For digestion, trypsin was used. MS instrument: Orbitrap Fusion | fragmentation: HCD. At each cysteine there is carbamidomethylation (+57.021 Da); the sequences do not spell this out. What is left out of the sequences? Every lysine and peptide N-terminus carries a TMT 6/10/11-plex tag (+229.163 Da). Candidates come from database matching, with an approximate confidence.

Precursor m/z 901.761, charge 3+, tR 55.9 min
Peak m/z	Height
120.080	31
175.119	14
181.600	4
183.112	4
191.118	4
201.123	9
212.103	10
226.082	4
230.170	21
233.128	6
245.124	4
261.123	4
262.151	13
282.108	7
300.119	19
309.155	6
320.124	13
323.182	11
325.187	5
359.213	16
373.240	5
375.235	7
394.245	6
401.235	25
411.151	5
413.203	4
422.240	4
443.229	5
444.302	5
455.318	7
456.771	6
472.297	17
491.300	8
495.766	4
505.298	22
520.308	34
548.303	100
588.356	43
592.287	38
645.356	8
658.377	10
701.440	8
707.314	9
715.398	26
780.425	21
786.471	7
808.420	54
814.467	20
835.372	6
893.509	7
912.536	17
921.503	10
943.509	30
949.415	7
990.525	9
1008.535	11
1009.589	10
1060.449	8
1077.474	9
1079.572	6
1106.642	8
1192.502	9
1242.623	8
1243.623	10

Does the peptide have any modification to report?
The answer is no.

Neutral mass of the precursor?
2702.261 Da, the result of (m/z minus 1.00728) times 3.

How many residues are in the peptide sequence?
Residue count: 22.

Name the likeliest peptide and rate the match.
GNFPYLSAFGDLDQNQDGCISR, probability 99%

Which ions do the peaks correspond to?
{"b_3": 548.303, "b_5": 808.420, "y_5": 592.287, "a_3": 520.308, "imm(F)": 120.080, "b_2": 401.235, "a_5": 780.425, "cleaved tag": 230.170, "y_1": 175.119, "y_2": 262.151, "internal FGD": 320.124, "b_7": 1008.535, "b_6": 921.503, "y_10": 1192.502, "y_6": 707.314, "y_9": 1077.474, "b_7-H2O": 990.525, "internal LS": 201.123, "y_9-NH3": 1060.449, "b_4": 645.356, "y_8": 949.415, "y_3": 375.235, "a_6": 893.509, "internal PY-CO": 233.128, "y_7": 835.372, "b_8": 1079.572, "a_2": 373.240, "internal LS-H2O": 183.112, "internal PY": 261.123, "y_2-NH3": 245.124}

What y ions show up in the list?
y1, y2, y3, y5, y6, y7, y8, y9 and y10.

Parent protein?
RAS guanyl-releasing protein 2 (Rasgrp2, P0C643), residues 456 to 477.

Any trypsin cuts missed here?
None.